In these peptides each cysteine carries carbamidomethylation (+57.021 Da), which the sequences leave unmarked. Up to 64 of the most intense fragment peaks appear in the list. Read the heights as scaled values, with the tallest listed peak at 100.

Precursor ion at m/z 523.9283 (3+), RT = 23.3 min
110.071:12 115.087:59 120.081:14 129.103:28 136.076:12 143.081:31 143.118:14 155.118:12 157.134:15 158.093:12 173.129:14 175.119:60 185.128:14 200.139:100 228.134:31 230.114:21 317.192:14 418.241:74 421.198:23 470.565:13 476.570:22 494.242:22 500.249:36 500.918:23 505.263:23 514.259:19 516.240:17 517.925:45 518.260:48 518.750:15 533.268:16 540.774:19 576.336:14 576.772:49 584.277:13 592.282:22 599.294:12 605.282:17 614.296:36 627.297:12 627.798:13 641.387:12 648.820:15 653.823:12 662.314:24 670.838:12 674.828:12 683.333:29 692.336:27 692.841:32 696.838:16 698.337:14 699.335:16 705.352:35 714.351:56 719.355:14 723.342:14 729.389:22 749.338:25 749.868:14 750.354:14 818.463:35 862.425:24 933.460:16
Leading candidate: none found

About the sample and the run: The sample derives from Homo sapiens. The sample: strain: HEK293T; material: cells; treatment: paclitaxel (mitotic arrest); time: mitosis; medium: DMEM with 10% fetal bovine serum; extract: anti-FLAG immunoprecipitation, in-gel digest. Peptides were generated by digestion with trypsin. MS instrument: Q Exactive HF | fragmentation: HCD.